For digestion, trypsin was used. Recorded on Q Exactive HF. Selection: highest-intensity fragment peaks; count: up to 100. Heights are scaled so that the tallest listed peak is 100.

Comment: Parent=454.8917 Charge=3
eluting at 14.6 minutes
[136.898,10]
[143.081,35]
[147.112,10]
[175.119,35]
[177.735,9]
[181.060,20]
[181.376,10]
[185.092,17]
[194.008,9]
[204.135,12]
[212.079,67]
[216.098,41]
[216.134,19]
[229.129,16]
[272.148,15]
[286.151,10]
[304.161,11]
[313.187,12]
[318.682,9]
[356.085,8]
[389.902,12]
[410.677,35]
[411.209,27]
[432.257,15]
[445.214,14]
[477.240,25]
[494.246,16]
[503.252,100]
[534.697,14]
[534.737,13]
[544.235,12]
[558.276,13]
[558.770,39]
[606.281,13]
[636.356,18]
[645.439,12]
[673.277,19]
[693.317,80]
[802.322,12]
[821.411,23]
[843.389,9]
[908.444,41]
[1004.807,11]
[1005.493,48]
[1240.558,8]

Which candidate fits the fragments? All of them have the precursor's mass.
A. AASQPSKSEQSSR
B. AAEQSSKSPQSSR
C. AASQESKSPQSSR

A: AASQPSKSEQSSR.

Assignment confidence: confident
Marked peaks:
143.081	b2
175.119	y1
185.092	internal PS
216.098	internal SQ
216.134	internal SK
313.187	internal PSK
411.209	y7++
477.240	y4
494.246	y9-H2O++
503.252	y9++
558.276	y10-H2O++
558.770	y10-NH3++
606.281	y5
693.317	y6
821.411	y7
908.444	y8
1005.493	y9
Looks chimeric with: EREEEEQKER/3 at m/z 454.55, with b2 286.151, y2 304.161, y3 432.257, b4 544.235, b5 673.277, b6 802.322